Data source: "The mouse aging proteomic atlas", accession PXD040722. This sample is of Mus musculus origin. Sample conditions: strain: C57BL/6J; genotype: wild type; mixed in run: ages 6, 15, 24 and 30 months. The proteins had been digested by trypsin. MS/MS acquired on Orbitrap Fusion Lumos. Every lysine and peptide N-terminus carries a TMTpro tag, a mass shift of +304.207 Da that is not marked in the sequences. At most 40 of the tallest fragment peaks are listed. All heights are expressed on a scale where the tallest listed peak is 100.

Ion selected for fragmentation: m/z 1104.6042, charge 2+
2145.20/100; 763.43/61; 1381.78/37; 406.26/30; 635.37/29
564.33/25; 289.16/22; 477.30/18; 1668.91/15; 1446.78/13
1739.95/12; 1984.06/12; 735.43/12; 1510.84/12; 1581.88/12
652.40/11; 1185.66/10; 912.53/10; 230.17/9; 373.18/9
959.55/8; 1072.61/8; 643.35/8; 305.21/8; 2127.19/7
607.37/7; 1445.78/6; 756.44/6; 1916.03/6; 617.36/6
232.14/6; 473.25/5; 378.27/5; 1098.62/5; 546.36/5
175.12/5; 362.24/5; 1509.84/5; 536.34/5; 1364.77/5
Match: TASAQPVSSVGVLGLGTM[Oxidation]GR (good, 90%)
Formula: C87[13C]7H163N25[15N]2O31S | Theoretical neutral mass: 2207.1905 Da | Mass error: +1.5 ppm | Intensity explained: 56% | Backbone bonds with an ion: 8 of 19 | Protein match: Peroxisomal bifunctional enzyme (Ehhadh, Q9DBM2) | Protein positions: 289-308 | Neutral mass: 2207.194 Da | Order taken from the database: P6-V7, S8-M18
What each peak is: 175.12 (y1), 232.14 (y2), 305.21 (intact tag), 378.27 (a1), 406.26 (b1), 473.25 (y5-CH4SO), 477.30 (b2), 536.34 (a3), 564.33 (b3), 607.37 (a4), 617.36 (b4-H2O), 635.37 (b4), 643.35 (y7-CH4SO), 735.43 (a5), 756.44 (y8-CH4SO), 763.43 (b5), 912.53 (y10-CH4SO), 959.55 (b7), 1072.61 (precursor-CH4SO(2+)), 1098.62 (y12-CH4SO), 1185.66 (y13-CH4SO), 1381.78 (y15-CH4SO), 1445.78 (y15), 1509.84 (y16-CH4SO)